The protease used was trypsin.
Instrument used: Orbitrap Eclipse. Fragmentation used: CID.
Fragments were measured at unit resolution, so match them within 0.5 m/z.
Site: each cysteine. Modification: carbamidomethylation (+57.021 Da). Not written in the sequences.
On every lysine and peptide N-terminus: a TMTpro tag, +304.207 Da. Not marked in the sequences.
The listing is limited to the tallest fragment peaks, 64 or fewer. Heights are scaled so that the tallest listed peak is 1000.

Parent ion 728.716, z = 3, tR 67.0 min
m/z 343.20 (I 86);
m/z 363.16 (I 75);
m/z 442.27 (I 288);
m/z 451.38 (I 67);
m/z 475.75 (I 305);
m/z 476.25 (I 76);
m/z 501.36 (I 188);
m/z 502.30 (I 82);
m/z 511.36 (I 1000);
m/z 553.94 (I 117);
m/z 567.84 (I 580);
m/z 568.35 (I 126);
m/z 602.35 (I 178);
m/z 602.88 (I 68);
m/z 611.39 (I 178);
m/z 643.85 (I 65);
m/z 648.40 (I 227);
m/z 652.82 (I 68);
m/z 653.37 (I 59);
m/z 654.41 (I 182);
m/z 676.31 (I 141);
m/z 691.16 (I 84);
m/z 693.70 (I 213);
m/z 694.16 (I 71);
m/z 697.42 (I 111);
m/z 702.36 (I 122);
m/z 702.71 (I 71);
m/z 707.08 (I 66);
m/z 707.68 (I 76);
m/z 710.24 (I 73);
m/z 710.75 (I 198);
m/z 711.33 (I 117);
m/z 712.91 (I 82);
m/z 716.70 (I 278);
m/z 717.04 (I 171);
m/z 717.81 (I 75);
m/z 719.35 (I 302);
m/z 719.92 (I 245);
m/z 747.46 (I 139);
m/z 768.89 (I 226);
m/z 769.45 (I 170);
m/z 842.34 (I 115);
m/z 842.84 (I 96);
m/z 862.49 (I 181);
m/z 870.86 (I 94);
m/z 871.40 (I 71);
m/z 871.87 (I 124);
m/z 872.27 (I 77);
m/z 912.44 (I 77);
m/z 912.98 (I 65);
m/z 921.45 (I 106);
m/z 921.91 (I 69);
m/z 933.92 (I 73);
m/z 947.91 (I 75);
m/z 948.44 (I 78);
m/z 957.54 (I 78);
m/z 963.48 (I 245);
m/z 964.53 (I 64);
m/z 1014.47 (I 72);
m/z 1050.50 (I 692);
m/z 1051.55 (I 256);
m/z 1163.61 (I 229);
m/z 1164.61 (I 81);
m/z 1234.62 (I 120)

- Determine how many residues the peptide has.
  18 residues in total.

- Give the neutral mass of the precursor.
  Mass (neutral) 2183.126 Da, computed as (m/z − 1.00728) × 3.

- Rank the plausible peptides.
  HPDAPQAISTDVFGTAPR - 99%

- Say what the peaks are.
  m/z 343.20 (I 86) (y3);
m/z 363.16 (I 75) (b4++);
m/z 442.27 (I 288) (b1);
m/z 451.38 (I 67) (none);
m/z 475.75 (I 305) (b6++);
m/z 476.25 (I 76) (none);
m/z 501.36 (I 188) (y5);
m/z 502.30 (I 82) (y5 M+1);
m/z 511.36 (I 1000) (a2);
m/z 553.94 (I 117) (none);
m/z 567.84 (I 580) (b8++);
m/z 568.35 (I 126) (none);
m/z 602.35 (I 178) (b9-H2O++);
m/z 602.88 (I 68) (none);
m/z 611.39 (I 178) (b9++);
m/z 643.85 (I 65) (none);
m/z 648.40 (I 227) (y6);
m/z 652.82 (I 68) (none);
m/z 653.37 (I 59) (none);
m/z 654.41 (I 182) (b3);
m/z 676.31 (I 141) (none);
m/z 691.16 (I 84) (none);
m/z 693.70 (I 213) (none);
m/z 694.16 (I 71) (none);
m/z 697.42 (I 111) (a4);
m/z 702.36 (I 122) (none);
m/z 702.71 (I 71) (none);
m/z 707.08 (I 66) (none);
m/z 707.68 (I 76) (none);
m/z 710.24 (I 73) (none);
m/z 710.75 (I 198) (none);
m/z 711.33 (I 117) (none);
m/z 712.91 (I 82) (none);
m/z 716.70 (I 278) (none);
m/z 717.04 (I 171) (none);
m/z 717.81 (I 75) (none);
m/z 719.35 (I 302) (b11++);
m/z 719.92 (I 245) (none);
m/z 747.46 (I 139) (y7);
m/z 768.89 (I 226) (b12++);
m/z 769.45 (I 170) (none);
m/z 842.34 (I 115) (b13++);
m/z 842.84 (I 96) (none);
m/z 862.49 (I 181) (y8);
m/z 870.86 (I 94) (b14++);
m/z 871.40 (I 71) (none);
m/z 871.87 (I 124) (y17++);
m/z 872.27 (I 77) (none);
m/z 912.44 (I 77) (none);
m/z 912.98 (I 65) (none);
m/z 921.45 (I 106) (b15++);
m/z 921.91 (I 69) (none);
m/z 933.92 (I 73) (none);
m/z 947.91 (I 75) (none);
m/z 948.44 (I 78) (none);
m/z 957.54 (I 78) (none);
m/z 963.48 (I 245) (y9);
m/z 964.53 (I 64) (y9 M+1);
m/z 1014.47 (I 72) (none);
m/z 1050.50 (I 692) (y10);
m/z 1051.55 (I 256) (y10 M+1);
m/z 1163.61 (I 229) (y11);
m/z 1164.61 (I 81) (y11 M+1);
m/z 1234.62 (I 120) (y12)

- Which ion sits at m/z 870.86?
  For m/z 870.86, the assignment is b14++: the first 14 residues (HPDAPQAISTDVFG), charge 2+.

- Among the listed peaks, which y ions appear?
  y3, y5, y6, y7, y8, y9, y10, y11, y12 and y17.

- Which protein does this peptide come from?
  Regulator of polyketide synthase expression (KY5_2464, A0A291Q7A4), residues 85 to 102.